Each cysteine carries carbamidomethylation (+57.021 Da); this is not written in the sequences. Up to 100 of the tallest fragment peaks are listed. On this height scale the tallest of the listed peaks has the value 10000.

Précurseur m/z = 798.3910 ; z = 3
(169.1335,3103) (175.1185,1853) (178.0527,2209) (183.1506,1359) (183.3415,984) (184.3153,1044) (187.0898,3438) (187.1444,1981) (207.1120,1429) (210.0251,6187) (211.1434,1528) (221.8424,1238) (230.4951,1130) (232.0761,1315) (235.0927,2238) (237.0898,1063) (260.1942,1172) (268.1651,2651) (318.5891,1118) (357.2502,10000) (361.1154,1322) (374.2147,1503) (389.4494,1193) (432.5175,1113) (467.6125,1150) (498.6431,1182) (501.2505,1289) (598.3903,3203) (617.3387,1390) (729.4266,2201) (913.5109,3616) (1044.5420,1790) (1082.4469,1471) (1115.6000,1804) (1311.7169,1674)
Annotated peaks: 260.1942 -> y(2) | 357.2502 -> y(3) | 598.3903 -> y(6) | 913.5109 -> y(8) | 1044.5420 -> y(9) | 1115.6000 -> y(10) | 1311.7169 -> y(12) | 1082.4469 -> b(10) | 268.1651 -> APV internal | 361.1154 -> ACE internal
Peptide: IASYTDACEAPVAMWEGAIPLK
Certainty: 90%
Competing matches: n/a
Formula: C107H165N25O33S2
Calculated monoisotopic mass: 2392.1443 Da
Intensity explained: 39%
Bonds covered: 7 of 21
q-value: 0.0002
Protein match: Small ribosomal subunit protein mS29 (LtaPh_1200400, A0A640KGW8)
Taxon: Leishmania tarentolae

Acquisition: The study covers Leishmania tarentolae and Trypanosoma cruzi cruzi. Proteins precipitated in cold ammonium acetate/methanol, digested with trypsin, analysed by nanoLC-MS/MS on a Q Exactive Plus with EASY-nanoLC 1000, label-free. Proteins were cut into peptides with trypsin. Which fragmentation method? HCD.